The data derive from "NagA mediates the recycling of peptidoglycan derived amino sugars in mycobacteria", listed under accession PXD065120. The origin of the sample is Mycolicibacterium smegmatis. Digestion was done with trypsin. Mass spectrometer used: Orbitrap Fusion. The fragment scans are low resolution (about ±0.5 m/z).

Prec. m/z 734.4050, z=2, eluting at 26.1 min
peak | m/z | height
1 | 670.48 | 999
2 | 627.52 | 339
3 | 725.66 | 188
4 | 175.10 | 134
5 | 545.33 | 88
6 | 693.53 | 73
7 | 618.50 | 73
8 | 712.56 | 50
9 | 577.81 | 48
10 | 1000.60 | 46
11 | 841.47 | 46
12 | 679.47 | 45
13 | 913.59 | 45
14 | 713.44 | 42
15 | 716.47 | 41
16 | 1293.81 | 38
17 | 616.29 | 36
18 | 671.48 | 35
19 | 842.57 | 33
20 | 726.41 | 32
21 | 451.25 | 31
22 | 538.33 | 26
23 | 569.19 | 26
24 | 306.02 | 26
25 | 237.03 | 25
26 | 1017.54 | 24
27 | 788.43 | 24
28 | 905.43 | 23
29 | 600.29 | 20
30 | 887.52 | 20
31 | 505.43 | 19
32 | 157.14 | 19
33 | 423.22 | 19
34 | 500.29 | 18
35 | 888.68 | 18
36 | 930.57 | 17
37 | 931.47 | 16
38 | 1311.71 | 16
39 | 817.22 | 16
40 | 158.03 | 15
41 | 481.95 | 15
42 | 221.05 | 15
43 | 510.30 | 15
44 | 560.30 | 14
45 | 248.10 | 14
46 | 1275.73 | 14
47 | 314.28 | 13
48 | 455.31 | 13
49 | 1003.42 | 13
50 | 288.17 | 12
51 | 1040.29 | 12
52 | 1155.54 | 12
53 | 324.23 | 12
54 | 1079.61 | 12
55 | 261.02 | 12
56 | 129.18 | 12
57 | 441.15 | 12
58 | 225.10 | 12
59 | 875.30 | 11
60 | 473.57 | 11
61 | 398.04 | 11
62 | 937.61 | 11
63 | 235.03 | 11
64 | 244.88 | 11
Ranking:
  VDVHSAAATTALRR (secure, 99%)
Mods: none
Elemental formula: C61H106N22O20
Theoretical neutral mass: 1466.7954 Da
Share of listed intensity explained: 35%
Source protein: Amidohydrolase 3 (MSMEI_3771, I7GCB4)
Taxon: Mycolicibacterium smegmatis
Neutral mass: 1466.795 Da
Marked peaks: {"175.10": "y_1", "451.25": "b_4", "538.33": "b_5", "577.81": "y_11++", "616.29": "y_5", "618.50": "y_12-H2O++", "627.52": "y_12++", "725.66": "parent-H2O++", "788.43": "y_7", "841.47": "y_8-H2O", "913.59": "y_9-NH3", "1000.60": "y_10-NH3", "1017.54": "y_10", "1293.81": "b_13"}